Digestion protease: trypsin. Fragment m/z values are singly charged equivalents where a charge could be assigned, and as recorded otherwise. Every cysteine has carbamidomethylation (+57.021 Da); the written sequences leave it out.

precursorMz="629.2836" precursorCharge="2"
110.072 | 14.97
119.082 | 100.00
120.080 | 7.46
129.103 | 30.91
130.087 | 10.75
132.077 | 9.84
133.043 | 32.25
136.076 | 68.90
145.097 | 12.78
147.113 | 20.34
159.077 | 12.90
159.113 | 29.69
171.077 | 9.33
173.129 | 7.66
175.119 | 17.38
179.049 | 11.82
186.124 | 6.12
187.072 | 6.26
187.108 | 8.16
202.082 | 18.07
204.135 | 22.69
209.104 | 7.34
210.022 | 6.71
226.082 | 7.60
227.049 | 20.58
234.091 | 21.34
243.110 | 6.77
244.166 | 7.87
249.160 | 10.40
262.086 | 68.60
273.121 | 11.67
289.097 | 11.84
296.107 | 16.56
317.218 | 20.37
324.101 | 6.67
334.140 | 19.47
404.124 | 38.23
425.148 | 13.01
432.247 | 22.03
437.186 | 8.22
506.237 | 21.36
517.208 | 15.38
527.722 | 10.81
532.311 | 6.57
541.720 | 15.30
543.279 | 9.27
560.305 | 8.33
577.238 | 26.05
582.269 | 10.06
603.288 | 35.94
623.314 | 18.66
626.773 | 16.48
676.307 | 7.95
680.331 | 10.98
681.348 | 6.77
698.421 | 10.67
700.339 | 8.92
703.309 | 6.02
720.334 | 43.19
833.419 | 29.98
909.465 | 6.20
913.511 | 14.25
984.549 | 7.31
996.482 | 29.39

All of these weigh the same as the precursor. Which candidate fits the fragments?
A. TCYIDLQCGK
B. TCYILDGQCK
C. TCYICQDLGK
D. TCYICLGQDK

(C)
Ion matches (b and y): 7 for A, 6 for B, 10 for C and 7 for D.

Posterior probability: 0.99
Fragment matches:
129.103: y1-H2O
130.087: y1-NH3
133.043: C(cam) immonium
136.076: Y immonium
147.113: y1
186.124: y2-H2O
187.108: y2-NH3
204.135: y2
234.091: a2
262.086: b2
317.218: y3
404.124: internal CQD
425.148: b3
432.247: y4
437.186: internal CYI
517.208: internal ICQD
543.279: y5-NH3
560.305: y5
703.309: y6-NH3
720.334: y6
833.419: y7
996.482: y8